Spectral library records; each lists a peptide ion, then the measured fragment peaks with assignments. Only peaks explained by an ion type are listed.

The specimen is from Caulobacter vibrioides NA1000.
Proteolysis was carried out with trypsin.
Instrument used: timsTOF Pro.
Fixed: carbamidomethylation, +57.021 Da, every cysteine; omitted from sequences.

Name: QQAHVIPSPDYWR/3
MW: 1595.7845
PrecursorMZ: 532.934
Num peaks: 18
328.1579 11 b3+
337.1587 4 QAH internal
447.2092 25 b4-H2O+
448.1913 23 b4-NH3+
465.2216 33 b4+
524.2599 50 y3+
546.2812 17 b5-H2O+
547.2637 33 b5-NH3+
560.2307 4 PSPDY internal
564.2884 47 b5+
639.2872 32 y4+
660.3463 19 b6-NH3+
677.3672 10 b6+
719.3087 5 y5-NH3+
736.3425 100 y5+
823.3777 30 y6+
902.4143 6 y7-H2O+
920.4252 72 y7+
Probability: 0.99

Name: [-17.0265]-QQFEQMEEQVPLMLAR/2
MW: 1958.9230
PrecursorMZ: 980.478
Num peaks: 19
246.1549 6 y2+
359.2416 17 y3+
387.1607 6 b3+
516.2070 19 b4+
603.3624 5 y5+
626.2529 5 b5-H2O+
644.2670 28 b5+
700.4164 100 y6+
775.3093 27 b6+
799.4852 20 y7+
904.3487 9 b7+
927.5507 15 y8+
971.4753 13 precursor-H2O++
1033.3975 11 b8+
1056.5787 5 y9+
1185.6318 14 y10+
1260.5159 11 b10+
1316.6754 11 y11+
1444.7272 10 y12+
Probability: 0.90

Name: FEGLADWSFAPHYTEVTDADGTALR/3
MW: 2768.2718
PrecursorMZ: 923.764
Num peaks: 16
334.1380 8 b3+
490.2671 3 a5+
517.3092 9 y5+
518.2631 5 b5+
633.2857 2 b6+
819.3661 3 b7+
919.4373 4 y9+
1033.9620 2 b18++
1053.4636 2 b9+
1645.7732 8 y15+
1716.8092 8 y16+
1863.8801 12 y17+
1950.9196 10 y18+
2323.0581 35 y21+
2493.1624 22 y23+
2769.2832 100 precursor+
Probability: 0.99